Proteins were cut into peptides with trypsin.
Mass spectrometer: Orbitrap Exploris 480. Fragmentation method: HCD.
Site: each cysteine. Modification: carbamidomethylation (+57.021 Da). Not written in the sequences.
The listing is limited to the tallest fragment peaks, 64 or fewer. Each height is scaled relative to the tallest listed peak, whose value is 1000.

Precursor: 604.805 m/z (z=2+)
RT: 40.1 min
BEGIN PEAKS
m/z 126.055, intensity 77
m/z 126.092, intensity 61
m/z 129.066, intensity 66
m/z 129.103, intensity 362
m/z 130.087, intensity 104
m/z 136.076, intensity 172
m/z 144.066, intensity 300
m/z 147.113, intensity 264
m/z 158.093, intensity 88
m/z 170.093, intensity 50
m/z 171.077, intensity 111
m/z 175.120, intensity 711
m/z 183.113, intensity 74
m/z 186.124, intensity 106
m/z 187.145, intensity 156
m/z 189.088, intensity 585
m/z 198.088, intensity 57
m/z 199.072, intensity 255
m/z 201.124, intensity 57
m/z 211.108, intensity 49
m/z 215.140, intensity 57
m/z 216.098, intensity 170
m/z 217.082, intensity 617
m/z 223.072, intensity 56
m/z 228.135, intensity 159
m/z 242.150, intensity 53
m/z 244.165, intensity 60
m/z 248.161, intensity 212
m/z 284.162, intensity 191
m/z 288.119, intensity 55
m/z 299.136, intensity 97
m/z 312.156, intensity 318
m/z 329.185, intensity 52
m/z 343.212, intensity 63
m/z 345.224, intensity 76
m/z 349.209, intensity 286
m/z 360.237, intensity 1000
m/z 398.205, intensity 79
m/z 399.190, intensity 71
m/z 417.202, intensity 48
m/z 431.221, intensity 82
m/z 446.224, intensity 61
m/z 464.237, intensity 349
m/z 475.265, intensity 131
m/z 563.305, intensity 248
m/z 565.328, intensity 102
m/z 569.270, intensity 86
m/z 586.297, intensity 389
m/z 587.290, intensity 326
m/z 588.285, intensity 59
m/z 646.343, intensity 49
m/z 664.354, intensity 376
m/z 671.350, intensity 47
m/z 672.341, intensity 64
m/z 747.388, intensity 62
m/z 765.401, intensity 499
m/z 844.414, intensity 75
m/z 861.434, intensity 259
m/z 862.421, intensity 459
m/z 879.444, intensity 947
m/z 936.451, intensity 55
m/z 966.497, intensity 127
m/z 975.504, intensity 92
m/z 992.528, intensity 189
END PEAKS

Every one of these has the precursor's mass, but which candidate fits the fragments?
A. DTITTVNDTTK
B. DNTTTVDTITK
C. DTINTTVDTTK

Option: C; peptide: DTINTTVDTTK. Count of matched b and y ions: 8 for A, 2 for B and 10 for C.

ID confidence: confident
Assigned peaks: 147.113 -> y1, 248.161 -> y2, 349.209 -> y3, 464.237 -> y4, 563.305 -> y5, 664.354 -> y6, 765.401 -> y7, 879.444 -> y8, 992.528 -> y9, 217.082 -> b2, 129.103 -> y1-H2O, 130.087 -> y1-NH3, 446.224 -> y4-H2O, 646.343 -> y6-H2O, 747.388 -> y7-H2O, 861.434 -> y8-H2O, 862.421 -> y8-NH3, 431.221 -> y8-H2O++, 975.504 -> y9-NH3, 199.072 -> b2-H2O, 312.156 -> b3-H2O, 189.088 -> a2, 183.113 -> TV-H2O internal, 187.145 -> TI-CO internal, 198.088 -> NT-H2O internal, 201.124 -> TV internal, 215.140 -> TI internal, 216.098 -> NT internal, 228.135 -> IN internal, 329.185 -> TIN internal, 417.202 -> TTVD internal